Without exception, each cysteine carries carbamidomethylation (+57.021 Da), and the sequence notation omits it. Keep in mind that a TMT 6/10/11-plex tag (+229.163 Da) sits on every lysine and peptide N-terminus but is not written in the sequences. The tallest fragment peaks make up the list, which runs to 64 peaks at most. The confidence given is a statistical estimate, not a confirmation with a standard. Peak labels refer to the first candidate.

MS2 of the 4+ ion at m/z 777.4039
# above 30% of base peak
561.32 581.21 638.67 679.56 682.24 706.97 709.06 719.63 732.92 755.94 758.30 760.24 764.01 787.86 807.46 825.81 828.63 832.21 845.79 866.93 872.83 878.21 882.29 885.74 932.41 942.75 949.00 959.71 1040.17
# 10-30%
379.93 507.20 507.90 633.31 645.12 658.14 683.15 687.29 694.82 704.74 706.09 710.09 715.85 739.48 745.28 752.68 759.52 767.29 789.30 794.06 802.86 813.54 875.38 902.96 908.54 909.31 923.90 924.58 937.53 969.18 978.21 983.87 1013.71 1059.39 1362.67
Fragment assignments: 709.06 is y12 2+ | 845.79 is b15 2+ | 732.92 is b13 2+ | 872.83 is y15 2+ | 932.41 is y8 | 645.12 is y11 2+ | 633.31 is y5 | 789.30 is b14 2+
Interpretation: SVTTSASGSENLTLIQQEVDALEELSR, probability 60%
Neutral mass: 3105.586 Da

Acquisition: Species: Homo sapiens. Conditions of this sample: fraction: 17. The enzyme used for digestion was trypsin. Acquisition: CID on Orbitrap Fusion Lumos. The fragment scans are low resolution (about ±0.5 m/z).